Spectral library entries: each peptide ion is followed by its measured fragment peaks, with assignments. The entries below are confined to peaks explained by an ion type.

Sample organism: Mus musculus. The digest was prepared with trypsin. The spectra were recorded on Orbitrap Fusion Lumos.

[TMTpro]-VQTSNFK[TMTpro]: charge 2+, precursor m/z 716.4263
120.080	10	imm F
202.081	4	SN internal
305.214	77	intact tag
376.287	66	a1+
404.282	100	b1+
451.319	66	y1+
504.345	11	a2+
532.340	47	b2+
598.387	34	y2+
605.394	6	a3+
615.378	6	b3-H2O+
633.388	17	b3+
692.425	4	a4+
695.404	4	y3-NH3+
702.410	5	b4-H2O+
707.914	6	p-NH3++
712.430	16	y3+
720.420	12	b4+
781.453	3	y4-H2O+
799.462	21	y4+
806.466	7	a5+
816.445	6	b5-H2O+
834.462	28	b5+
900.509	23	y5+
953.535	12	a6+
981.529	10	b6+
1010.555	6	y6-H2O+
1011.539	13	y6-NH3+
1028.565	21	y6+
P(correct): 0.99

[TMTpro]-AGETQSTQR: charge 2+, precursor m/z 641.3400
112.087	18	imm R-NH3
158.092	16	y1-NH3+
175.119	100	y1+
286.151	19	y2-NH3+
303.178	20	y2+
305.214	14	intact tag
348.256	13	a1+
376.251	28	b1+
386.214	16	y3-H2O+
433.273	14	b2+
491.257	16	y4+
562.316	40	b3+
632.334	21	p-H2O++
663.363	29	b4+
720.365	65	y6+
791.422	27	b5+
860.444	23	b6-H2O+
878.455	15	b6+
906.428	40	y8+
961.493	11	b7-H2O+
P(correct): 0.99

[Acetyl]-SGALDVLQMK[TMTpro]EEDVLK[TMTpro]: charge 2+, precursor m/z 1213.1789
169.060	22	b2-H2O+
187.071	15	b2+
230.113	19	a3+
240.097	6	b3-H2O+
242.149	8	GAL internal
258.108	100	b3+
300.154	9	ALD internal
305.213	37	intact tag
328.186	5	LDV internal
357.176	24	GALD internal
371.191	43	b4+
451.319	49	y1+
468.208	21	b5-H2O+
486.218	55	b5+
564.402	19	y2+
567.277	6	b6-H2O+
585.286	39	b6+
663.471	20	y3+
778.499	6	y4+
806.419	7	K[TMTpro]EED internal
907.540	6	y5+
940.440	5	b9-NH3+
1036.581	14	y6+
1518.811	6	b11+
1762.879	9	b13+
P(correct): 0.99

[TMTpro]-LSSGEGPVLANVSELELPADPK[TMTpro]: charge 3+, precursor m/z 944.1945
155.081	4	GP internal
169.133	13	PV-CO internal
186.086	4	AN internal
197.128	8	PV internal
211.144	3	LP internal
215.139	3	EL-CO internal
217.081	8	SE internal
225.123	3	EL-H2O internal
243.133	4	EL internal
284.123	10	EGP internal
305.214	26	intact tag
330.166	4	SEL internal
381.248	3	PVLA internal
390.302	6	a1+
416.250	3	y5++
418.298	32	b1+
451.319	33	y1+
505.330	6	b2+
548.372	100	y2+
592.361	9	b3+
649.381	8	b4+
663.401	4	y3+
778.425	27	b5+
817.436	4	b6-H2O+
831.488	19	y5+
835.446	53	b6+
932.498	16	b7+
1003.572	15	a8+
1031.566	52	b8+
1144.648	15	b9+
1215.689	8	b10+
1329.737	4	b11+
1428.799	13	b12+
P(correct): 0.99